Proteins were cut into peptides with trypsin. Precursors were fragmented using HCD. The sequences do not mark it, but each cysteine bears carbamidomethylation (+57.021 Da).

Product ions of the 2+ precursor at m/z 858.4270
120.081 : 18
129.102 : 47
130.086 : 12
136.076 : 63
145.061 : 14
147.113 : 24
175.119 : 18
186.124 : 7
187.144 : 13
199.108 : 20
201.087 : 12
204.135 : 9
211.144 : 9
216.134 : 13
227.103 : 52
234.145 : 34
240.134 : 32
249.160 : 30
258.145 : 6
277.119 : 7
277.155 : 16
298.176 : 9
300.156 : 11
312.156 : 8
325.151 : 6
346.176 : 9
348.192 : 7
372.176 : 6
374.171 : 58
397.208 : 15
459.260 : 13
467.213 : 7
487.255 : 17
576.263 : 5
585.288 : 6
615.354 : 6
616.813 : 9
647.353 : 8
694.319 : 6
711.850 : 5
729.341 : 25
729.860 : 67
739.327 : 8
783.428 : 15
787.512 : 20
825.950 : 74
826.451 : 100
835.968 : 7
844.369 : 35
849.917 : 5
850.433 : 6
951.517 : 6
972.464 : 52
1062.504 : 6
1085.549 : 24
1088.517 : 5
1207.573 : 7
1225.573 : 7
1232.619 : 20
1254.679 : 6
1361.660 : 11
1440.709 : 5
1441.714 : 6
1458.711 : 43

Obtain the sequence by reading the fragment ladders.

With a charge of 2+, the precursor at m/z 858.4270 amounts to 1714.839 Da as a neutral molecule.

Beginning at water plus a proton (19.018), read the y ions from the C-terminus:
y1 147.113: +128.095 = K
y2 234.145: +87.032 = S
y3 397.208: +163.063 = Y
y5 585.288: +188.080 = a gap (could be G + M, or S + T, in either order)
y7 729.341: +144.053 = a gap (could be G + S, in either order)
y8 844.369: +115.028 = D
y9 972.464: +128.095 = K
y10 1085.549: +113.085 = L/I
y11 1232.619: +147.070 = F
y12 1361.660: +129.041 = E
y13 1458.711: +97.051 = P
Taking the last y ion from MH+ leaves 257.14 = a gap (could be A + W, or E + K, or R + T, in either order)

b ladder, starting at 1.007 for a proton, read from the N-terminus:
b? 145.061: +144.054 = a gap (could be G + S, in either order)
b? 258.145: +113.084 = L/I

Putting the steps together: (144.054 Da)LPEFLKD(144.053 Da)(188.080 Da)YSK. This is not a full sequence. L is written for L/I.

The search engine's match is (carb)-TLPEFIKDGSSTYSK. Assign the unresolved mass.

(carb)-T accounts for the 144.054 gap (calc. 144.053).
GS accounts for the 144.053 gap (calc. 144.053).
ST accounts for the 188.080 gap (calc. 188.080).
The whole peptide comes to 1714.841 Da, against 1714.839 measured.

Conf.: secure
Fragment annotation: y13++ = 729.860, Y immonium = 136.076, int. PEF = 374.171, int. PE = 227.103, y9 = 972.464, y1-H2O = 129.102, y13 = 1458.711, y8 = 844.369, y2 = 234.145, b2-H2O = 240.134, y7 = 729.341, y1 = 147.113, y10 = 1085.549, y11 = 1232.619, int. PE-CO = 199.108, F immonium = 120.081, int. LPEF = 487.255, y3 = 397.208, b1 = 145.061, y2-H2O = 216.134, y1-NH3 = 130.086, y12 = 1361.660, y11++ = 616.813, int. LP = 211.144, int. EF = 277.119, y5 = 585.288, int. PEFIK = 615.354, y13-H2O isotope = 1441.714, b2 = 258.145, prec-NH3++ = 849.917, y13-H2O = 1440.709